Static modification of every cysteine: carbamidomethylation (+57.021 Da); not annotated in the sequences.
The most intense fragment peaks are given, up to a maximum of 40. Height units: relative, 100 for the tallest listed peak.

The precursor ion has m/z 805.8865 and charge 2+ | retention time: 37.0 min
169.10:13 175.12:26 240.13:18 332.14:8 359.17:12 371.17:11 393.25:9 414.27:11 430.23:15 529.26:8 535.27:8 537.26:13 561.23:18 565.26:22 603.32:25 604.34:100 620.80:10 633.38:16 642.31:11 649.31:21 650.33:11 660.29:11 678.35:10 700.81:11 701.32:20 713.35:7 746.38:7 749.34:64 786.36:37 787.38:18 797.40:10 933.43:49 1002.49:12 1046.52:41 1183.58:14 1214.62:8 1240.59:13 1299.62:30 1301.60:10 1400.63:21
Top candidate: LPCGHLFHNSCLR
Confidence in the match: 99%
Formula: C69H107N23O18S2; Precursor mass error: -1.3 ppm; Bonds covered: 10 of 12; From protein: E3 ubiquitin-protein ligase AMFR (AMFR, Q9UKV5); Protein positions: 354-366; Species: Homo sapiens; Order not fixed by the main ion series: S10-L12
Identified fragments: 749.34 y12^2+, 933.43 y7, 1046.52 y8, 786.36 y6, 175.12 y1, 565.26 b5, 1400.63 y11, 649.31 y5, 1183.58 y9, 1240.59 y10, 537.26 a5, 700.81 y11^2+, 371.17 b3, 620.80 y10^2+, 535.27 y4

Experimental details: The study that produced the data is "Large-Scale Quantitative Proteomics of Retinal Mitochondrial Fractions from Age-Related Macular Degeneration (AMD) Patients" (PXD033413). The sample derives from Homo sapiens. Sample conditions: material: retinal pigment epithelium, organelle-enriched fraction; clinical group: no AMD (Minnesota Grading System stage 1). The digesting enzyme was trypsin. Acquisition was done on Orbitrap Fusion Lumos.